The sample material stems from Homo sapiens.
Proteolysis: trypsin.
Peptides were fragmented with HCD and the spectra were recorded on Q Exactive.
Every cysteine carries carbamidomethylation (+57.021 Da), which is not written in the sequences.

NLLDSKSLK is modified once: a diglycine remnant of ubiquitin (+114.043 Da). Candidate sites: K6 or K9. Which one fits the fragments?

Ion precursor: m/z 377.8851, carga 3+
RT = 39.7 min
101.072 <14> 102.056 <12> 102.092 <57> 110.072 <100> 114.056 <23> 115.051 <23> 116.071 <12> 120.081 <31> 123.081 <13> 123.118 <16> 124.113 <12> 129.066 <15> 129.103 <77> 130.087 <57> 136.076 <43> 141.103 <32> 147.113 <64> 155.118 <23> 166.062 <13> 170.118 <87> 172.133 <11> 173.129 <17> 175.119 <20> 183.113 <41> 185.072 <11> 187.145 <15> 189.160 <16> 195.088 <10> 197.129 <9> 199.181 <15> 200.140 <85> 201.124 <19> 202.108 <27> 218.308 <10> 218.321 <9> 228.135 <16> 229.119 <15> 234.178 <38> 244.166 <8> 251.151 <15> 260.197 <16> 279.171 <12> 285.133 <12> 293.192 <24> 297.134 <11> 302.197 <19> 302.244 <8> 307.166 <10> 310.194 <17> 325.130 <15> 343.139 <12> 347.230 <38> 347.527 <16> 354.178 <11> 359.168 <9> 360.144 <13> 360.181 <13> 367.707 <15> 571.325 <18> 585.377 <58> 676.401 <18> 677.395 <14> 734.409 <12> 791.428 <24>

With the modification at K6, the peptide reads NLLDSK[+114.0429]SLK. Supporting ion data: y1 at 147.113, y2 at 260.197 and y3 at 347.230. Fit: K6, not K9.

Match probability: 0.99
Fragment annotation: 200.140 is a2, 129.103 is y1-H2O, 147.113 is y1, 130.087 is y1-NH3, 347.230 is y3, 791.428 is y6, 676.401 is y5, 228.135 is b2, 260.197 is y2